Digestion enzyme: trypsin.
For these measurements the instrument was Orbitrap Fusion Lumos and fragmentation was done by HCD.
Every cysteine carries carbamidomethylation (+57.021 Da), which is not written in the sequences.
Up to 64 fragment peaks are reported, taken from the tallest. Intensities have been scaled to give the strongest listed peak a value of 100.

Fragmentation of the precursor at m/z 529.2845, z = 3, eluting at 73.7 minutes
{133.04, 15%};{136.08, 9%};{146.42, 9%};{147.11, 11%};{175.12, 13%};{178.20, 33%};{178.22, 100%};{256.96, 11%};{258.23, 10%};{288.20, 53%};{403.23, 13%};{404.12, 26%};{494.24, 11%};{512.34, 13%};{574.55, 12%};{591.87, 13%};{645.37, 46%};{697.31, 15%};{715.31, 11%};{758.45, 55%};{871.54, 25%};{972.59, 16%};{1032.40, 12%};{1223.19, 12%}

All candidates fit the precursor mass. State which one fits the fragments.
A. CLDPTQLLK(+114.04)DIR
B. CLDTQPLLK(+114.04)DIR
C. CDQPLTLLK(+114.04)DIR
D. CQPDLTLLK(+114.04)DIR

C fits best. b and y ions matched: 7 for A, 7 for B, 10 for C and 8 for D.

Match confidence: very high, 99%
Labelled peaks: 133.04 (a1) | 175.12 (y1) | 288.20 (y2) | 403.23 (y3) | 404.12 (b3) | 591.87 (y9 2+) | 645.37 (y4) | 697.31 (b6-H2O) | 715.31 (b6) | 758.45 (y5) | 871.54 (y6) | 972.59 (y7)